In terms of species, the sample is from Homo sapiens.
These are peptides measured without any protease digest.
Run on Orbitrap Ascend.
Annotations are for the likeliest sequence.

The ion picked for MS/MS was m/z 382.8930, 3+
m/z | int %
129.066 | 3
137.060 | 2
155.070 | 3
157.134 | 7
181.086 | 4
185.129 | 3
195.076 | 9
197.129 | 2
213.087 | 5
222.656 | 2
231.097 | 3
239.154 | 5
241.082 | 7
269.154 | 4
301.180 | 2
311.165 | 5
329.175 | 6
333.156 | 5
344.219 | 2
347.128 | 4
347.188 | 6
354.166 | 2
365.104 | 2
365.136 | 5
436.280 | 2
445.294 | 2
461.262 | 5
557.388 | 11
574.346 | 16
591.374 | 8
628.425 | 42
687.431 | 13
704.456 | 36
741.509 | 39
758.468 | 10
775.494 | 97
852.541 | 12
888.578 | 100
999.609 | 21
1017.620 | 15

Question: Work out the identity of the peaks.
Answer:
591.374,y4
704.456,y5
775.494,y6
888.578,y7
1017.620,y8
461.262,y3-NH3
574.346,y4-NH3
687.431,y5-NH3
344.219,y5-NH3²⁺
758.468,y6-NH3
436.280,y7-NH3²⁺
999.609,y8-H2O
241.082,b2-H2O
354.166,b3-H2O
231.097,a2
157.134,int. LA-CO
185.129,int. LA

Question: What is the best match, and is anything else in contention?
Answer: EELALLRRF
Estimated probability: 99%

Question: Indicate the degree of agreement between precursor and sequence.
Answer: Error in ppm: +1.3 (calculated m/z 382.8925).